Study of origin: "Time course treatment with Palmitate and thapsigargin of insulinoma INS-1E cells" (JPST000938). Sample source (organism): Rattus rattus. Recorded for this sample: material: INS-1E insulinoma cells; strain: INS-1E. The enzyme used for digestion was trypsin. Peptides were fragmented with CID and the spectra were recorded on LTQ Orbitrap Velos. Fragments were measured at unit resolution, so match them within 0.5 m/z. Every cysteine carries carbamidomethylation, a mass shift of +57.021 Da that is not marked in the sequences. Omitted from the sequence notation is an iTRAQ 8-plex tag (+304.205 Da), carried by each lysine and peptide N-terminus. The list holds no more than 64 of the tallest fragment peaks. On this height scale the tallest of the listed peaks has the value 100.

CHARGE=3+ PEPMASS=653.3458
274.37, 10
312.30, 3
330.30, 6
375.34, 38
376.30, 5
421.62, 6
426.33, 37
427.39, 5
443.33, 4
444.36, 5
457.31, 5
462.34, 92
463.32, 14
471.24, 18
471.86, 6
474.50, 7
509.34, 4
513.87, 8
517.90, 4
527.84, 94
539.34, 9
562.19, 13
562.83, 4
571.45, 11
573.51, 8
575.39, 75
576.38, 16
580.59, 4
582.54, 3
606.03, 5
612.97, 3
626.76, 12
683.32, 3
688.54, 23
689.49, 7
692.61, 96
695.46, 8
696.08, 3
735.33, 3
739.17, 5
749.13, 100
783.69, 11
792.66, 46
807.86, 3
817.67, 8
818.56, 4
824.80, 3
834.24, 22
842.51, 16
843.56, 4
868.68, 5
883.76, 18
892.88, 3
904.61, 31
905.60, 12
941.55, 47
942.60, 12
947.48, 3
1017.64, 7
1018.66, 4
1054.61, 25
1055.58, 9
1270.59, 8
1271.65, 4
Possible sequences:
1. CVDM(+31.99)VISELISTVR, highly likely
Molecular formula: C75[13C]7H144N21[15N]O28S2 | Calculated monoisotopic mass: 1957.0167 Da | Error: -0.6 ppm
Peak annotations:
  749.13 b10²⁺
  692.61 b9²⁺
  527.84 b6²⁺
  462.34 y4
  575.39 y5
  941.55 b5
  792.66 b11²⁺
  375.34 y3
  904.61 y8
  1054.61 b6
  688.54 y6
  834.24 b12-H2O²⁺
  883.76 b13-H2O²⁺
  842.51 b4
  576.38 y5+i
  463.32 y4+i
  905.60 y8+i
  942.60 b5+i
  571.45 b7²⁺
  783.69 b11-H2O²⁺
  274.37 y2
  1055.58 b6+i
  1270.59 b8
  817.67 y7
  1017.64 y9
  689.49 y6+i
  376.30 y3+i
  843.56 b4+i
  509.34 y9²⁺
  818.56 y7+i
  1271.65 b8+i
  1018.66 y9+i